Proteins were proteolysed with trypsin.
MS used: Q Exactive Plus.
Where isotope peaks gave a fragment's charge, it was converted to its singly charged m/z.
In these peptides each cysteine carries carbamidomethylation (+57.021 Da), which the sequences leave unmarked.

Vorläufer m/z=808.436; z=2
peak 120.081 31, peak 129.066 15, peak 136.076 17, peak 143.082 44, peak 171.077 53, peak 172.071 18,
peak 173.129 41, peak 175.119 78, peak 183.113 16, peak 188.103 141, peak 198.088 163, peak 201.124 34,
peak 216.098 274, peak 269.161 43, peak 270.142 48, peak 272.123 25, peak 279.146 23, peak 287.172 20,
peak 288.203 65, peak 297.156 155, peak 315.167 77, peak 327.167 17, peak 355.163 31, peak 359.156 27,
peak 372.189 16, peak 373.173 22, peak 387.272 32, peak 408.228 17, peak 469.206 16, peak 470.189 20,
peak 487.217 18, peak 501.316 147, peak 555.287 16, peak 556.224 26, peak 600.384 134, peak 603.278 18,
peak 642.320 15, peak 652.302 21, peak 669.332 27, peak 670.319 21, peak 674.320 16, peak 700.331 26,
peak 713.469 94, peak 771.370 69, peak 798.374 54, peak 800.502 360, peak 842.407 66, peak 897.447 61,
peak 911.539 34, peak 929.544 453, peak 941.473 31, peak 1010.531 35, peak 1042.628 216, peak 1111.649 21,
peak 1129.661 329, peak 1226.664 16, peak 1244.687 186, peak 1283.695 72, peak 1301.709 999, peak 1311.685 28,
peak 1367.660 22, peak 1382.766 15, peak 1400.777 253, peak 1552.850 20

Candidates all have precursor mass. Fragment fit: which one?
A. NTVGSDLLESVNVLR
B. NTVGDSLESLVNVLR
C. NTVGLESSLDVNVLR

B, peptide NTVGDSLESLVNVLR. b and y ions with a match: 13 for A, 17 for B and 11 for C.

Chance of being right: 99%
Fragment annotation:
  175.119 y1
  288.203 y2
  387.272 y3
  501.316 y4
  600.384 y5
  713.469 y6
  800.502 y7
  929.544 y8
  1042.628 y9
  1129.661 y10
  1244.687 y11
  1301.709 y12
  1400.777 y13
  216.098 b2
  315.167 b3
  372.189 b4
  487.217 b5
  911.539 y8-18
  1111.649 y10-18
  1283.695 y12-18
  1382.766 y13-18
  198.088 b2-18
  297.156 b3-18
  355.163 b4-17
  469.206 b5-18
  470.189 b5-17
  188.103 a2
  287.172 a3
  173.129 internal-TV-28
  183.113 internal-TV-18
  201.124 internal-TV
  272.123 internal-VGD
  359.156 internal-VGDS
  373.173 internal-TVGD